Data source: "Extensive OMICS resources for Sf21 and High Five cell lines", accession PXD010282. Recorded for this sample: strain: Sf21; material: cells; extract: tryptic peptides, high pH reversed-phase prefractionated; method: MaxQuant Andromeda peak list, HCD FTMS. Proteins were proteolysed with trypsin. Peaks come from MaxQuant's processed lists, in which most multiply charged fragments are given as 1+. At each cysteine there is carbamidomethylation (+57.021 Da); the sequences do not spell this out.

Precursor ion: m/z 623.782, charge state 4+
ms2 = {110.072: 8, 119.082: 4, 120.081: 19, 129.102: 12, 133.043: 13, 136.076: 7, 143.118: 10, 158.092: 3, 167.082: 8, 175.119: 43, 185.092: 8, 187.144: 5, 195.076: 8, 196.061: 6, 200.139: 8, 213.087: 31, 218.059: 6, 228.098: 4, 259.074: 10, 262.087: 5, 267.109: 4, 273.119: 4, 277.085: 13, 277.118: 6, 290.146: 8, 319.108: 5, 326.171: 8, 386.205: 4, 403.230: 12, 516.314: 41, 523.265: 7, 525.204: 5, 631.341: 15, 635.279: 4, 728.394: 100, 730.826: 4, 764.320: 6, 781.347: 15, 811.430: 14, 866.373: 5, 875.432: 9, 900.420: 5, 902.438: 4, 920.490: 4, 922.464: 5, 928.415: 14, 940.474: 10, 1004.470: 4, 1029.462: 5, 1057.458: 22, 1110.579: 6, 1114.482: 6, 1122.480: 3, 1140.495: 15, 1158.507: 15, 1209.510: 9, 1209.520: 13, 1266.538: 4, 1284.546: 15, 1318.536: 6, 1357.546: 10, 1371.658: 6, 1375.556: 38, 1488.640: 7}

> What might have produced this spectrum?
KQEHEEFETCGIEM(+15.99)PDLLDR (0.99)

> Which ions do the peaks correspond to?
110.072 -> immonium H, 120.081 -> b2-H2O^2, 133.043 -> immonium C(cam), 158.092 -> y1-NH3, 175.119 -> y1, 185.092 -> b3-NH3^2, 213.087 -> int. PD, 218.059 -> int. CG, 259.074 -> int. EM(+15.99)-H2O, 262.087 -> int. TC, 267.109 -> int. EH, 273.119 -> y2-NH3, 277.085 -> int. EM(+15.99), 277.118 -> int. EF, 290.146 -> y2, 319.108 -> int. TCG, 326.171 -> int. PDL, 386.205 -> b3, 403.230 -> y3, 516.314 -> y4, 523.265 -> b4, 631.341 -> y5, 635.279 -> b5-NH3, 728.394 -> y6, 764.320 -> b6-NH3, 781.347 -> b6, 811.430 -> y7-CH4SO, 875.432 -> y7, 900.420 -> a7, 928.415 -> b7, 940.474 -> y8-CH4SO, 1004.470 -> y8, 1029.462 -> a8, 1057.458 -> b8, 1110.579 -> y10-CH4SO, 1140.495 -> b9-H2O, 1158.507 -> b9, 1318.536 -> b10, 1357.546 -> b11-H2O, 1371.658 -> y12-CH4SO, 1375.556 -> b11, 1488.640 -> b12

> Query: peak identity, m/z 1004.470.
m/z 1004.470 is due to y8, that is, the last 8 residues (EMPDLLDR), charge 1+.

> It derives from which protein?
Translation machinery-associated protein 16 homolog (LOC118274743, A0A9R0EQ04, Spodoptera frugiperda), residues 113 to 132 (other genes whose proteins hold it: 1).